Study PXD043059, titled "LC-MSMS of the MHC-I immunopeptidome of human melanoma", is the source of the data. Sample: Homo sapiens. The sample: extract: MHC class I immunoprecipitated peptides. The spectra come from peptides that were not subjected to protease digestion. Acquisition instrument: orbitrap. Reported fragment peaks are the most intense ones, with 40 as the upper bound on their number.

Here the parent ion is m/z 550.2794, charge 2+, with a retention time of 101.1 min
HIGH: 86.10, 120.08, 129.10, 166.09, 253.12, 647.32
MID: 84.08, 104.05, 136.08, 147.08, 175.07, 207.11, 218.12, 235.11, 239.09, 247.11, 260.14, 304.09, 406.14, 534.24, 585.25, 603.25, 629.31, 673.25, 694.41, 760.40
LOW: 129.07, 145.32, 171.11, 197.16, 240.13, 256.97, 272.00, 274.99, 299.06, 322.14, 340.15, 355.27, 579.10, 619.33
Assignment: [Gln->pyro-Glu]-QYMKIISSF
Estimated confidence: near certain
Also possible: none found
Chemical formula: C52H78N10O14S | Calculated mass: 1098.5420 Da | Error: +2.1 ppm | Share of listed intensity explained: 78% | Cleavages seen: 6 of 8 | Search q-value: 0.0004 | Protein's organism: Homo sapiens
What each peak is:
  84.08 immonium K-NH3
  86.10 immonium L/I
  104.05 immonium M
  120.08 immonium F
  136.08 immonium Y
  147.08 SS-CO internal
  166.09 y1
  175.07 SS internal
  235.11 y2-H2O
  247.11 a2
  253.12 y2
  260.14 MK internal
  322.14 y3-H2O
  340.15 y3
  355.27 KII internal
  406.14 b3
  534.24 b4
  619.33 a5
  629.31 b5-H2O
  647.32 b5
  694.41 y6
  760.40 b6